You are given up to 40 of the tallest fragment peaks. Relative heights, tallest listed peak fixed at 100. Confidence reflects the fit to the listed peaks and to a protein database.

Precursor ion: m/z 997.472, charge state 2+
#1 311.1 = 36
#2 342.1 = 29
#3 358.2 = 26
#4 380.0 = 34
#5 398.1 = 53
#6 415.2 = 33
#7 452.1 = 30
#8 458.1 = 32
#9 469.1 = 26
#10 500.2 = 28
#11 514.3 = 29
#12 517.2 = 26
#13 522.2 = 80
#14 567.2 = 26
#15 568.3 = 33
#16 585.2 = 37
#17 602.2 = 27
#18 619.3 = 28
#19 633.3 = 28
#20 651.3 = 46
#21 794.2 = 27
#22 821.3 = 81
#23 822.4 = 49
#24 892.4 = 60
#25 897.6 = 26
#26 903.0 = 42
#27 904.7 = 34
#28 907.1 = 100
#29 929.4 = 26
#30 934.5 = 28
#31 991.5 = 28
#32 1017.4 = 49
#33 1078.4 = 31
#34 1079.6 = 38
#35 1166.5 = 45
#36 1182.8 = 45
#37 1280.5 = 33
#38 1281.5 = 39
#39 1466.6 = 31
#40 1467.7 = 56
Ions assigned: 522.2 is y4 | 651.3 is y5 +E | 821.3 is y7 +GI | 934.5 is y8 +L | 991.5 is y9 +G | 1078.4 is y10 +S | 1280.5 is y12 +DS | 1466.6 is y14 +GE | 585.2 is b7 | 633.3 is y5-18 | 567.2 is b7-18 | 500.2 is a6 | 822.4 is y7 M+1
Potential peptides:
1. GGIDGQGEDSSGLGIEDFLK, probability 0.90
PTMs: none | Matched intensity: 34% | Bond coverage: 9 of 19 | Protein's organism: Trichodesmium erythraeum | Measured neutral mass: 1992.929 Da

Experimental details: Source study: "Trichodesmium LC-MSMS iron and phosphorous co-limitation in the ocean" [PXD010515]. Sample from Trichodesmium erythraeum IMS101. Conditions of this sample: strain: IMS101. Enzyme used for proteolysis: trypsin. Instrument = Orbitrap Fusion. The fragment scans are low resolution (about ±0.5 m/z).